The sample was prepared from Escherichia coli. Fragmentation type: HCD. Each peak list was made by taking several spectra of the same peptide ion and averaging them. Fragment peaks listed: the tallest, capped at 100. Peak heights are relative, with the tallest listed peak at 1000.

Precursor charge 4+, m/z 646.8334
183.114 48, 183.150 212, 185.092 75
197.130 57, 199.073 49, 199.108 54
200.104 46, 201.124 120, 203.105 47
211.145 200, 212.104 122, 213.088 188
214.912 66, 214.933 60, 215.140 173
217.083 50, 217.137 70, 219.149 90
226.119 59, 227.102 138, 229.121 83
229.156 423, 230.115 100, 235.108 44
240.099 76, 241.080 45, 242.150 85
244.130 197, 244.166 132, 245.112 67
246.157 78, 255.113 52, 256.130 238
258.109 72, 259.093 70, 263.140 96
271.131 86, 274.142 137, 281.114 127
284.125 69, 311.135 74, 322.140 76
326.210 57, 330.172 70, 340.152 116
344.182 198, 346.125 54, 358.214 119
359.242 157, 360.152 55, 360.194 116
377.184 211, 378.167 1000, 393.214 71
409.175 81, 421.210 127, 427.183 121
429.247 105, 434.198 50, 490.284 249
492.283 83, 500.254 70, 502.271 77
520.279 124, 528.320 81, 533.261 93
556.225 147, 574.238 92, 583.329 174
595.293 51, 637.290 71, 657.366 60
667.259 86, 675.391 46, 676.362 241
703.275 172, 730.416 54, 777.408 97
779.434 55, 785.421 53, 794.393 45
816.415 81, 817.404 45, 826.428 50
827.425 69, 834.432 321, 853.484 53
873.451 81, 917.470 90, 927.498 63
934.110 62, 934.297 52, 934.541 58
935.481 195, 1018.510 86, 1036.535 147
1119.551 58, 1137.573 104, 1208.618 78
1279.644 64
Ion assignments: 246.157 y2 +AR | 359.242 y3 +L | 490.284 y4 +M | 676.362 y5 +W | 777.408 y6 +T | 834.432 y7 +G | 935.481 y8 +T | 1036.535 y9 +T | 1137.573 y10 +T | 1208.618 y11 +A | 1279.644 y12 +A | 274.142 b3 +SSV | 421.210 b4 +F | 520.279 b5 +V | 730.416 b7 +PL | 330.172 y5-NH3++ | 816.415 y7-H2O | 817.404 y7-NH3 | 917.470 y8-H2O | 1018.510 y9-H2O | 256.130 b3-H2O | 502.271 b5-H2O | 393.214 a4 | 492.283 a5 | 226.119 internal AAT-H2O | 244.130 internal AAT
Putative IDs: {"SSVFVPLF[Deamidated]AVEQAATTTGTWMLAR": "confident, 99%"}
Explained intensity: 30%
Protein match: Lipid A biosynthesis lauroyltransferase (lpxL, P0ACV0)
Position in protein: 207-230